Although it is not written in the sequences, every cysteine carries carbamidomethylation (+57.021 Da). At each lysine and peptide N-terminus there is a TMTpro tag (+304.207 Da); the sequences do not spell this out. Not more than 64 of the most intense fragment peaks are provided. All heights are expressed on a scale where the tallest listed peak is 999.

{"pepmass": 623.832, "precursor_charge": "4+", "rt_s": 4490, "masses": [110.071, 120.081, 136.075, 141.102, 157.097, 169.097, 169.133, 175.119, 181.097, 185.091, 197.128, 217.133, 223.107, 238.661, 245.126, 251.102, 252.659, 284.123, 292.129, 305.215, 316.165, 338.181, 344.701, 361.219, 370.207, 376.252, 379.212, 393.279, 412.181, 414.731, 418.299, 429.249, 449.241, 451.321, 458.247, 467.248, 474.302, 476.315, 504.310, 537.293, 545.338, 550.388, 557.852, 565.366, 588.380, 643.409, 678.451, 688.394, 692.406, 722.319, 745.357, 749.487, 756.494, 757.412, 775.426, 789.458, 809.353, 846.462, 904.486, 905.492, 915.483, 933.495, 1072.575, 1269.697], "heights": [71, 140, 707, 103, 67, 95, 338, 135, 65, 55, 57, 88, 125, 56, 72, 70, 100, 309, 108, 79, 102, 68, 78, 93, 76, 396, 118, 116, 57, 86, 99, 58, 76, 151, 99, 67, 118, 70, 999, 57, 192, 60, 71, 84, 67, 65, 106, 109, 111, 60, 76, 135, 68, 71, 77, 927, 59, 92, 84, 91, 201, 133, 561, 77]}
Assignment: AQPSSASYQPVPADPFAIVSR
Confidence: secure
Could also be: none close
Molecular formula: C106[13C]7H175N27[15N]2O34 | Calculated mass: 2491.3032 Da | Bond coverage: 14 of 20
Peak assignments: 120.081 [immonium F]; 136.075 [immonium Y]; 141.102 [internal PA-28]; 157.097 [internal PS-28]; 169.097 [internal PA]; 169.133 [internal PV-28]; 175.119 [y1]; 185.091 [internal PS]; 197.128 [internal PV]; 223.107 [internal SY-28]; 245.126 [y2-17]; 251.102 [internal SY]; 284.123 [internal PAD]; 292.129 [internal YQ]; 305.215 [whole tag]; 316.165 [internal PFA]; 361.219 [y3]; 376.252 [b1]; 429.249 [internal PFAI]; 474.302 [y4]; 476.315 [a2]; 504.310 [b2]; 545.338 [y5]; 688.394 [b4]; 692.406 [y6]; 757.412 [b5-18]; 775.426 [b5]; 789.458 [y7]; 846.462 [b6]; 904.486 [y8]; 905.492 [y8 iso1]; 915.483 [b7-18]; 933.495 [b7]; 1072.575 [y10]

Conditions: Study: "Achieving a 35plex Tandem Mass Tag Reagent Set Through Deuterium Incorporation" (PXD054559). The origin of the sample is Homo sapiens. Sample conditions: material: cells. Protease: trypsin. The peptide ions were fragmented by HCD.